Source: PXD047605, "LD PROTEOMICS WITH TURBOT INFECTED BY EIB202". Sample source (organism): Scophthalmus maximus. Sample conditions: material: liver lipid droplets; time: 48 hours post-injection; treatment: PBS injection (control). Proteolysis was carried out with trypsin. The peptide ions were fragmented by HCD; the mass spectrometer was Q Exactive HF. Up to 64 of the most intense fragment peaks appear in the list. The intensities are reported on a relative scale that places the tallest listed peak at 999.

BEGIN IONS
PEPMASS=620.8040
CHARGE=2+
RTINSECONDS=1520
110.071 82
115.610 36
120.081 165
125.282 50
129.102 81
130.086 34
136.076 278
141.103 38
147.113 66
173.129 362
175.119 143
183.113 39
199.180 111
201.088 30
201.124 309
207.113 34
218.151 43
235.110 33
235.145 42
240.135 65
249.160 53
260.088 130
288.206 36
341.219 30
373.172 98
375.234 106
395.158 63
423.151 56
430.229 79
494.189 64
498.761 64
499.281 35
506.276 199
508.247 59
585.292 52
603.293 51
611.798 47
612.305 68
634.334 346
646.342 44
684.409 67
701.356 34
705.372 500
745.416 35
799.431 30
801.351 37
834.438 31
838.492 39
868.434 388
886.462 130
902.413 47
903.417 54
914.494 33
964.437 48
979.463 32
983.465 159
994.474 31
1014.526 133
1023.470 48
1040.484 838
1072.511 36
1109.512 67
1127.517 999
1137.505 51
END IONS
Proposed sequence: ISGDYAQMSLR (0.99)
Molecular formula: C52H85N15O18S
Calculated monoisotopic mass: 1239.5918 Da
Precursor mass error: +1.3 ppm
Cleavages seen: 10 of 10
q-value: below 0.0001
Measured neutral mass: 1239.593 Da
Interpreted peaks:
  136.076 immonium Y
  173.129 a_2+
  175.119 y_1+
  183.113 b_2-H2O+
  201.124 b_2+
  207.113 internal YA-CO
  235.110 internal YA
  240.135 b_3-H2O+
  260.088 internal SGD
  288.206 y_2+
  373.172 b_4+
  375.234 y_3+
  423.151 internal SGDY
  506.276 y_4+
  611.798 precursor-H2O++
  612.305 precursor-H2O++ 13C
  634.334 y_5+
  705.372 y_6+
  868.434 y_7+
  983.465 y_8+
  1040.484 y_9+
  1109.512 y_10-H2O+
  1127.517 y_10+